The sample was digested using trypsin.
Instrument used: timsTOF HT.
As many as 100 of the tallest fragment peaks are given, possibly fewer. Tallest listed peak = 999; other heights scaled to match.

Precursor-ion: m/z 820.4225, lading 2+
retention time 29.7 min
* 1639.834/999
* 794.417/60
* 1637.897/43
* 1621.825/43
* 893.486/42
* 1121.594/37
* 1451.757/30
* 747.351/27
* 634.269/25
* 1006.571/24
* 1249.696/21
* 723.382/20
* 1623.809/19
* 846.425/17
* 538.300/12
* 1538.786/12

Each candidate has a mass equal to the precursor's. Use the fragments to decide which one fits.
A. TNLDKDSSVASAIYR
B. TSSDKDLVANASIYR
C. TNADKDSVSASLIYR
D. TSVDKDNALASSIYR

B: TSSDKDLVANASIYR. The b and y ion matches total 1 for A, 12 for B, 1 for C and 3 for D.

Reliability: near certain, 99%
Ions assigned: 538.300 (y_4), 634.269 (b_6), 723.382 (y_6), 747.351 (b_7), 794.417 (y_7), 846.425 (b_8), 893.486 (y_8), 1006.571 (y_9), 1121.594 (y_10), 1249.696 (y_11), 1451.757 (y_13), 1538.786 (y_14), 1639.834 (prec)